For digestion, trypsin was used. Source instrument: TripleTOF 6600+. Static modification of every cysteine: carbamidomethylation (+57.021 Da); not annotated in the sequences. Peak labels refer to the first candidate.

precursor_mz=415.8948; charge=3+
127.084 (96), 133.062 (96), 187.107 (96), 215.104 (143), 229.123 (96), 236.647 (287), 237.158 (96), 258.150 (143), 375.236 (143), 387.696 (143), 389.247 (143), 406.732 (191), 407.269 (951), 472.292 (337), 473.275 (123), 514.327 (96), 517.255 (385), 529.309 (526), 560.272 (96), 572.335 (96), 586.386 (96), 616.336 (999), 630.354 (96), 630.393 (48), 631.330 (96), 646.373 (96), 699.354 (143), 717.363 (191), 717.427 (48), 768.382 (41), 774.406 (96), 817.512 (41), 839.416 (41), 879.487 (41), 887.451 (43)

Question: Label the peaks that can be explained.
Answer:
ion	m/z
y(4)²⁺	236.647
y(3)	375.236
b(7)²⁺	387.696
y(4)	472.292
b(4)	517.255
y(5)	529.309
y(6)	616.336
b(6)-H2O	699.354
b(6)	717.363

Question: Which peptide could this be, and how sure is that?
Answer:
1. HHLEISGPISR (confident, 99%)

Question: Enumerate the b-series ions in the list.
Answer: b4, b6 and b7.

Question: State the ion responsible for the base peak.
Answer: The peak at m/z 616.336 is y(6): the last 6 residues (SGPISR), charge 1+.

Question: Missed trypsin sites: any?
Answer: No missed sites.